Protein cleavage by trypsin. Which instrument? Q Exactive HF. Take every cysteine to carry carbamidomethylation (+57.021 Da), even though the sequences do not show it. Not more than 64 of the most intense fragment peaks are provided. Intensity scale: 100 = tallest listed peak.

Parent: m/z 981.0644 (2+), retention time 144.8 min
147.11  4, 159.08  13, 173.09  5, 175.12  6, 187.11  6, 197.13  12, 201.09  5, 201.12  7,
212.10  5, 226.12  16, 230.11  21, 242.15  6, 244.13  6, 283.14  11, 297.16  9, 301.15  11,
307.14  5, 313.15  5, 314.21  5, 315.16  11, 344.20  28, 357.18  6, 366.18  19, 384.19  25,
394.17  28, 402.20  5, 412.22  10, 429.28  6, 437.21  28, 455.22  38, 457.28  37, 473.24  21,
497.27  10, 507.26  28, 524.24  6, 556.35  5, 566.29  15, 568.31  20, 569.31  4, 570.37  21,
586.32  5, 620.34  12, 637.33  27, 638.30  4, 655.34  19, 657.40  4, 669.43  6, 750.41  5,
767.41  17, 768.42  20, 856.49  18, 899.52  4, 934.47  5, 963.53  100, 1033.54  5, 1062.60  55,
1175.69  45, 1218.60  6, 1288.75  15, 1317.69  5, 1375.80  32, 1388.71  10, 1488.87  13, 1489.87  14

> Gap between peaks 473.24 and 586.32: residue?
The spacing of 113.08 matches leucine or isoleucine (L/I), whose residue mass is 113.08.

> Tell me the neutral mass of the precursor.
(m/z − 1.00728) × 2 = 1960.114 Da.

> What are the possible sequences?
SAAATALSLLVPVFIISCK
Confidence: very strong, 99%

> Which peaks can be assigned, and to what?
* 147.11 = y1
* 307.14 = y2
* 394.17 = y3
* 507.26 = y4
* 620.34 = y5
* 767.41 = y6
* 963.53 = y8
* 1062.60 = y9
* 1175.69 = y10
* 1375.80 = y12
* 1488.87 = y13
* 159.08 = b2
* 230.11 = b3
* 301.15 = b4
* 402.20 = b5
* 473.24 = b6
* 586.32 = b7
* 899.52 = b10
* 212.10 = b3-H2O
* 283.14 = b4-H2O
* 384.19 = b5-H2O
* 455.22 = b6-H2O
* 568.31 = b7-H2O
* 655.34 = b8-H2O
* 768.42 = b9-H2O
* 173.09 = int AT
* 197.13 = int VP
* 201.12 = int LS
* 226.12 = int AAT-H2O
* 244.13 = int AAT
* 314.21 = int LSL
* 315.16 = int AAAT
* 344.20 = int PVF
* 457.28 = int PVFI
* 570.37 = int PVFII
* 1489.87 = y13 isotope

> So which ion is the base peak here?
It is y8 at m/z 963.53: the last 8 residues (PVFIISCK), charge 1+.

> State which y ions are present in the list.
y1, y2, y3, y4, y5, y6, y8, y9, y10, y12 and y13.

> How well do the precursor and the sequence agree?
The theoretical m/z is 981.0606, which gives an error of +3.8 ppm.